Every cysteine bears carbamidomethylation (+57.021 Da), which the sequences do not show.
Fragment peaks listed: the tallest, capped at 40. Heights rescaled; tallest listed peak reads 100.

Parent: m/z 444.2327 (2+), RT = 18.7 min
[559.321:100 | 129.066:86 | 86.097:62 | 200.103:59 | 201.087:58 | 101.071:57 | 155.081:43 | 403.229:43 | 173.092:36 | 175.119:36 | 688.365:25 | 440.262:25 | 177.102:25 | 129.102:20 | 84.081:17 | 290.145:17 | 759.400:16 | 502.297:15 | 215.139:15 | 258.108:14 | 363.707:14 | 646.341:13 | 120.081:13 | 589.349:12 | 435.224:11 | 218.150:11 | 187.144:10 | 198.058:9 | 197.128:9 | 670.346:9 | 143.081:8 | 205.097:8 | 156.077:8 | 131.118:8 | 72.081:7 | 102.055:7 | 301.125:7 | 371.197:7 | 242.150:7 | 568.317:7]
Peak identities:
175.119  y1
290.145  y2
403.229  y3
502.297  y4
559.321  y5
688.365  y6
759.400  y7
129.066  b2
200.103  b3
670.346  y6-H2O
371.197  y7-H2O++
101.071  a2
435.224  p-H2O++
143.081  internal-AA
173.092  internal-AE-CO
201.087  internal-AE
258.108  internal-AEG
72.081  immonium V
86.097  immonium L/I
102.055  immonium E
Peptide candidates:
  GAAEGVLDR - 0.99
Chemical formula: C36H62N12O14
Calculated mass: 886.4508 Da
Precursor error: +0.0 ppm
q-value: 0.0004
Protein: Calcium-transporting ATPase (PSYICH_LOCUS15424, A0A9P0DBF1)
Measured neutral mass: 886.451 Da
Order not fixed by the main ion series: G1-A2

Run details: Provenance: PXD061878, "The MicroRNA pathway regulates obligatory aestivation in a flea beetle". The sample under study is from Psylliodes chrysocephalus. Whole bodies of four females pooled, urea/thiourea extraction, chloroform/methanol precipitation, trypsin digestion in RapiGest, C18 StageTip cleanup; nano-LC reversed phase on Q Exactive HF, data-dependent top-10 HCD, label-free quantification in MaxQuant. Sample conditions: material: whole body, adult females (pool of 4). Peptides were generated by digestion with trypsin. Fragmentation type: HCD.